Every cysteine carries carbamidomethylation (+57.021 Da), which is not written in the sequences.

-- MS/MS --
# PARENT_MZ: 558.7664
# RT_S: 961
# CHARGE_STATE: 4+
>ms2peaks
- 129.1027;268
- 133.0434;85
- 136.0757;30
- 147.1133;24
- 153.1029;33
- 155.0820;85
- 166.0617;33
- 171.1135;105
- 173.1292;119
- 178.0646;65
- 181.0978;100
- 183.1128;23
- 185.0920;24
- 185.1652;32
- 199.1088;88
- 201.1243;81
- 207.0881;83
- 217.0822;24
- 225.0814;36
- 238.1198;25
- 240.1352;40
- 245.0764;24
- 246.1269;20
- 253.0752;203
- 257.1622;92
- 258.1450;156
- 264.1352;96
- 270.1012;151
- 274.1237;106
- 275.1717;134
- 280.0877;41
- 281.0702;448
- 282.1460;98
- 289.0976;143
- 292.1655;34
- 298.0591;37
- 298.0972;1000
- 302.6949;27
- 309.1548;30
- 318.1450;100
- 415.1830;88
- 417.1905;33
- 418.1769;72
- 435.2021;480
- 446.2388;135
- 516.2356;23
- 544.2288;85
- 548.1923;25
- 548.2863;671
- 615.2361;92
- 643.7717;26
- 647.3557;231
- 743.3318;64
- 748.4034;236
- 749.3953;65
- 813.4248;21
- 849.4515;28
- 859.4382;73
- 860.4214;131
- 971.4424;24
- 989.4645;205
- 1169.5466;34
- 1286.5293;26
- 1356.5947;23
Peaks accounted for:
147.11  y1 +K
275.17  y2 +Q
435.20  y3 +C
548.29  y4 +I
647.36  y5 +V
748.40  y6 +T
849.45  y7 +T
298.10  b2 +CH
615.24  b5 +PGY
743.33  b6 +K
643.77  b11++
129.10  y1-H2O
257.16  y2-H2O
258.15  y2-NH3
417.19  y3-H2O
418.18  y3-NH3
280.09  b2-H2O
133.04  a1
270.10  a2
155.08  PG internal
171.11  PT-CO internal
173.13  TV-CO internal
181.10  PT-H2O internal
183.11  TV-H2O internal
199.11  PT internal
201.12  TV internal
217.08  TD internal
245.08  DE internal
246.13  IC-CO internal
274.12  IC internal
289.10  CQ internal
292.17  YK internal
318.15  PGY internal
415.18  PTTD internal
446.24  PGYK internal
544.23  PTTDE internal
136.08  imm(Y)
Assignment: CHPGYKPTTDEPTTVICQK (99%)
Modified residues: only the fixed ones | Monoisotopic mass: 2231.0351 Da | Precursor mass error: +0.6 ppm | Share of listed intensity explained: 73% | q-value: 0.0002 | Source protein: C4b-binding protein alpha chain (C4BPA, P04003) | Residues: 332-350 | Protein's organism: Homo sapiens

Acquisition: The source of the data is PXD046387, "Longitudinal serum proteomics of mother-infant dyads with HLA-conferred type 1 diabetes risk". The sample originates from Homo sapiens. Sample details: material: serum; clinical group: HLA-conferred type 1 diabetes risk. Cleavage enzyme: trypsin. How were the spectra acquired? On Q Exactive HF, using HCD.